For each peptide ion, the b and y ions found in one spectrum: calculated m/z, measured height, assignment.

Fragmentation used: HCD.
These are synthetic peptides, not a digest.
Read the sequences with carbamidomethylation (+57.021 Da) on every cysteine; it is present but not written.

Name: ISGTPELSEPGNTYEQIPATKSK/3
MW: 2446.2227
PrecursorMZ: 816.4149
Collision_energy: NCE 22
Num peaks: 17
201.123 9 b2
258.145 2 b3
359.193 35 b4
585.288 2 b6
631.377 9 y6
698.372 2 b7
767.399 12 y14 2+
831.920 5 y15 2+
875.436 15 y16 2+
914.447 2 b9
931.978 5 y17 2+
996.500 2 y18 2+
1001.563 1 y9
1045.026 100 y19 2+
1095.550 1 y20 2+
1124.061 13 y21 2+
1167.577 9 y22 2+

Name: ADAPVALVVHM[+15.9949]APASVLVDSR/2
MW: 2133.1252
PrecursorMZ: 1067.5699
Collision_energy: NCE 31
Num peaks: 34
175.119 17 y1
187.071 2 b2
258.108 8 b3
262.151 100 y2
355.161 10 b4
377.178 12 y3
454.230 23 b5
476.246 6 y4
525.267 34 b6
589.330 15 y5
638.351 42 b7
649.830 18 y12 2+
699.364 12 y13 2+
737.419 40 b8
748.898 12 y14 2+
775.431 11 y7
805.440 9 y15 2+
836.488 12 b9
840.959 9 y16 2+
846.468 4 y8
939.019 20 y18 2+
943.521 76 y9
973.547 31 b10
974.538 42 y19 2+
1014.558 64 y10
1120.582 18 b11
1161.593 35 y11
1191.619 13 b12
1298.652 65 y12
1397.721 44 y13
1496.789 22 y14
1609.873 9 y15
1680.910 5 y16
1872.989 6 b19

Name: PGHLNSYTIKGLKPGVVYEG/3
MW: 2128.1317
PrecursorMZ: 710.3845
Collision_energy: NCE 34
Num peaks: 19
155.081 100 b2
205.082 28 y2
292.140 97 b3
368.145 35 y3
405.224 58 b4
519.267 36 b5
584.809 19 b11 2+
606.299 20 b6
641.351 15 b12 2+
705.399 22 b13 2+
720.356 36 y7
769.363 34 b7
782.436 19 b15 2+
870.410 47 b8
881.504 27 b17 2+
983.495 36 b9
1018.557 43 y10
1146.652 24 y11
1281.695 15 b12

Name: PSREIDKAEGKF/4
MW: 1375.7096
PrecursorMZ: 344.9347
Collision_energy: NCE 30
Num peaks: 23
166.086 100 y1
185.092 7 b2
235.622 14 b4 2+
276.145 8 y5 2+
292.164 9 b5 2+
294.181 33 y2
299.831 10 b8 3+
340.192 20 y6 2+
341.193 16 b3
349.677 75 b6 2+
351.203 57 y3
397.706 6 y7 2+
398.216 8 y10 3+
413.725 13 b7 2+
427.226 58 y11 3+
449.243 12 b8 2+
470.236 23 b4
480.245 42 y4
542.275 8 b10 2+
551.282 51 y5
583.320 13 b5
679.377 8 y6
698.347 72 b6

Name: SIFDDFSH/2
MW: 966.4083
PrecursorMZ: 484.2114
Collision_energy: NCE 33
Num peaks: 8
156.077 100 y1
201.123 34 b2
243.109 66 y2
384.153 4 y6 2+
390.177 22 y3
505.204 33 y4
620.231 42 y5
767.299 89 y6

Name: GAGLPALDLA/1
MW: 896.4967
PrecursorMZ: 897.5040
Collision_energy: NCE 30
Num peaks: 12
186.087 13 b3
203.139 5 y2
299.171 14 b4
396.224 5 b5
431.250 5 y4
467.261 29 b6
502.287 2 y5
580.345 15 b7
599.340 100 y6
695.372 15 b8
712.424 2 y7
808.456 5 b9

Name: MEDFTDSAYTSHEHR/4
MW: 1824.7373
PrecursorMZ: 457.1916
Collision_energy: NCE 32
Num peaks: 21
175.119 58 y1
261.090 30 b2
289.643 39 y4 2+
310.479 4 y7 3+
312.178 55 y2
333.159 49 y5 2+
376.117 85 b3
383.683 70 y6 2+
441.220 40 y3
465.215 100 y7 2+
500.733 39 y8 2+
523.186 14 b4
544.249 36 y9 2+
578.279 39 y4
601.763 18 y10 2+
624.233 6 b5
652.287 5 y11 2+
665.311 67 y5
739.260 7 b6
766.359 56 y6
929.422 16 y7

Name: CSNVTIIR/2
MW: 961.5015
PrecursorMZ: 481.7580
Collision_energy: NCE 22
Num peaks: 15
175.119 17 y1
248.070 44 b2
288.203 19 y2
358.227 1 y6 2+
362.113 30 b3
401.287 21 y3
401.743 1 y7 2+
461.181 30 b4
502.335 100 y4
562.229 4 b5
601.403 33 y5
675.313 3 b6
715.446 72 y6
788.397 3 b7
802.478 20 y7

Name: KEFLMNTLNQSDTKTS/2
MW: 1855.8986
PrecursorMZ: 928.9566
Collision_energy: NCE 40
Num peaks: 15
104.052 17 imm. M
207.098 25 y2
258.145 100 b2
335.193 58 y3
405.213 75 b3
436.240 25 y4
497.246 8 y9 2+
518.297 42 b4
551.267 8 y5
638.299 17 y6
649.338 33 b5
763.381 17 b6
864.428 17 b7
880.401 8 y8
977.512 8 b8

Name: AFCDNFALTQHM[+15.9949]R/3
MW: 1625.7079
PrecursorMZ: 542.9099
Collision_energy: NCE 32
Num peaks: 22
175.119 19 y1
219.113 48 b2
230.110 5 y3 2+
322.154 24 y2
344.663 13 y5 2+
379.143 5 b3
401.205 12 y6 2+
436.724 17 y7 2+
459.213 49 y3
510.258 13 y8 2+
567.280 29 y9 2+
587.272 37 y4
608.213 23 b5
624.793 44 y10 2+
688.320 99 y5
704.808 100 y11 2+
755.282 4 b6
778.343 5 y12 2+
801.404 67 y6
872.441 65 y7
1019.509 16 y8
1133.552 9 y9

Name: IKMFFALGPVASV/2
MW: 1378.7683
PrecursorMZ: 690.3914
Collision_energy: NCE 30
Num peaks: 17
118.086 22 y1
205.118 100 y2
242.186 16 b2
276.155 18 y3
373.227 8 b3
472.277 14 y5
503.283 5 b9 2+
520.295 6 b4
529.298 28 y6
642.382 8 y7
667.364 12 b5
713.419 7 y8
738.401 27 b6
851.485 29 b7
908.506 37 b8
1104.627 33 b10
1175.665 30 b11